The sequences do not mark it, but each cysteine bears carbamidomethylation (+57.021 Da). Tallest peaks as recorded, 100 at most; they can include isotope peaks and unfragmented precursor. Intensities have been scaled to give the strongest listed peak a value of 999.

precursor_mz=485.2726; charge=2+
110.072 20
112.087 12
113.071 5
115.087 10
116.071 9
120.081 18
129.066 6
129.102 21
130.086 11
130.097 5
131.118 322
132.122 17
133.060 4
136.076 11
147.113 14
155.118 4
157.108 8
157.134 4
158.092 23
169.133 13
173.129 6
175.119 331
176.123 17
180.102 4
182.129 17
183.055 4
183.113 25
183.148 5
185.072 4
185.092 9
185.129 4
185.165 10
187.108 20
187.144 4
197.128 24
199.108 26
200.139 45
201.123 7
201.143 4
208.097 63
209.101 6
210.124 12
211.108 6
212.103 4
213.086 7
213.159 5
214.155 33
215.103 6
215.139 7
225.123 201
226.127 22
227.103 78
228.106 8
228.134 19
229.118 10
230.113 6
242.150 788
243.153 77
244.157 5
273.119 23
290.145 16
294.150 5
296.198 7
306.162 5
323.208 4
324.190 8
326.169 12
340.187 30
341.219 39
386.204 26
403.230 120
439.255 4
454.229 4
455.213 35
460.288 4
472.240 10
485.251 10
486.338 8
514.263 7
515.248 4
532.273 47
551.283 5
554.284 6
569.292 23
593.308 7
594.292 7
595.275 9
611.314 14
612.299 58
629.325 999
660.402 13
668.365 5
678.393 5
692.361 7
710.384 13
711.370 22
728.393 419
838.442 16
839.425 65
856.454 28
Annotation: {"112.087": "Imm-R-NH3", "157.108": "y1-H2O", "158.092": "y1-NH3", "169.133": "int VP-CO", "175.119": "y1", "176.123": "y1 M+1", "197.128": "int VP", "199.108": "int PE-CO", "200.139": "int QV-CO", "201.123": "int LD-CO", "201.143": "int QV-CO M+1", "214.155": "a2", "225.123": "b2-NH3", "226.127": "b2-NH3 M+1", "227.103": "int PE", "228.106": "int PE M+1", "228.134": "int QV", "229.118": "int LD", "242.150": "b2", "243.153": "b2 M+1", "244.157": "b2 M+2", "273.119": "y2-NH3", "290.145": "y2", "306.162": "y5-H2O^2+", "323.208": "b3-H2O", "324.190": "b3-NH3", "326.169": "int VPE", "340.187": "int PEL", "341.219": "b3", "386.204": "y3-NH3", "403.230": "y3", "439.255": "int VPEL", "454.229": "int QVPE", "455.213": "int PELD", "514.263": "y4-H2O", "515.248": "y4-NH3", "532.273": "y4", "611.314": "y5-H2O", "612.299": "y5-NH3", "629.325": "y5", "710.384": "y6-H2O", "711.370": "y6-NH3", "728.393": "y6", "838.442": "y7-H2O", "839.425": "y7-NH3", "856.454": "y7"}
Best candidate: LQVPELDR, almost certain, 99%
Modified residues: none
Calculated mass: 968.5291 Da
Matched intensity: 82%
Bond coverage: 7 of 7

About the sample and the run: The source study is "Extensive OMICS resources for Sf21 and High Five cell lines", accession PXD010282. The study covers Spodoptera frugiperda and Trichoplusia ni. For digestion, trypsin was used. Note that fragments of known charge are reported as if singly charged.